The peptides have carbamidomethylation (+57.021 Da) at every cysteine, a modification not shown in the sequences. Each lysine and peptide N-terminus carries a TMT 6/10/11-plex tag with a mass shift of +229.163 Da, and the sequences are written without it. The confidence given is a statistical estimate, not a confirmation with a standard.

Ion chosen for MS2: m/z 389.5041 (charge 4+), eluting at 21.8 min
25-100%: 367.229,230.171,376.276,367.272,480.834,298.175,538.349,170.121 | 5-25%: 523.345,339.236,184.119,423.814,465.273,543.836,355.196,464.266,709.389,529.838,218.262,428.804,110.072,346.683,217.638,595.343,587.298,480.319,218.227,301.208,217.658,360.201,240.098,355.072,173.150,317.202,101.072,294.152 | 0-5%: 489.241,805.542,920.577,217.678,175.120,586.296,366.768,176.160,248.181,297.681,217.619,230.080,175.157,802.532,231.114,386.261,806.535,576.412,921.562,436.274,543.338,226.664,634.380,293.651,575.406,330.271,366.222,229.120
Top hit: HLNDLKK 99%
Elemental formula: C62[13C]12H126N15[15N]3O17; Precursor error: +0.7 ppm; Bond coverage: 6 of 6; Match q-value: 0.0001; Species: Rattus norvegicus; Measured neutral mass: 1553.987 Da; Residues the ladder does not order: none
Annotation: 110.07 immonium H, 184.12 b1^2+, 229.12 DL internal, 230.08 ND internal, 230.17 intact tag, 297.68 b3^2+, 339.24 a1, 346.68 b4-NH3^2+, 355.20 b4^2+, 367.23 b1, 367.27 y2^2+, 376.28 y1, 423.81 y3^2+, 480.32 b2, 529.84 y5-NH3^2+, 538.35 y5^2+, 709.39 b4

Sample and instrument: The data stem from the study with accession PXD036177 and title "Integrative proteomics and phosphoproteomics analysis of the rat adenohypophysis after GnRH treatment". Sample from Rattus norvegicus. Recorded for this sample: material: adenohypophysis; multiplexed conditions: negative control and GnRH (gonadorelin) treated. The protease here was trypsin. Spectra were recorded on Q Exactive HF using HCD fragmentation.